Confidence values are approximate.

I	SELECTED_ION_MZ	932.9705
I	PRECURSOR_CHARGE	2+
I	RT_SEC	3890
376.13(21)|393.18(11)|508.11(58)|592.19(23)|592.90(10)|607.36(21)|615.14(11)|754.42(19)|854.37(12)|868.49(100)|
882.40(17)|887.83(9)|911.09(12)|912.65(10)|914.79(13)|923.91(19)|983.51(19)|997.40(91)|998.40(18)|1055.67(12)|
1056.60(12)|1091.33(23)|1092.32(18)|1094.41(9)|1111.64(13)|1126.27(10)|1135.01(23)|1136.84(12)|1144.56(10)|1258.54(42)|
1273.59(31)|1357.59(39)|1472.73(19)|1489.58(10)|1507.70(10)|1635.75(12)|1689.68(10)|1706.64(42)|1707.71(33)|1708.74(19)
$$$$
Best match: [+229.1629]-YDVFQDFESEK[+229.1629]
Confidence in the match: very strong
Mods: a TMT 6/10/11-plex tag on the N-terminus and a TMT 6/10/11-plex tag on K11 | Elemental formula: C80[13C]8H127N15[15N]2O27 | Intensity explained: 67% | Bond coverage: 9 of 10 | Source protein: Cytoplasmic dynein 2 light intermediate chain 1 (DYNC2LI1, Q8TCX1)
Peak annotations: y1 = 376.13, b1 = 393.18, b2 = 508.11, y3 = 592.19, b3 = 607.36, b4 = 754.42, a5 = 854.37, y5 = 868.49, b5 = 882.40, prec-H2O++ = 923.91, y6 = 983.51, b6 = 997.40, b6 isotope = 998.40, y7-NH3 = 1094.41, y7 = 1111.64, b7 = 1144.56, y8 = 1258.54, b8 = 1273.59, y9 = 1357.59, y10 = 1472.73, b10 = 1489.58

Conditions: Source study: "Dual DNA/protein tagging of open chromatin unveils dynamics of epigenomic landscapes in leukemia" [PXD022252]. The sample derives from Homo sapiens. Conditions of this sample: material: nuclear lysate; extract: streptavidin enrichment of biotin-tagged chromatin proteins. The protease here was trypsin. The instrument in this experiment was LTQ Orbitrap; ions were fragmented by CID. The fragment scans are low resolution (about ±0.5 m/z).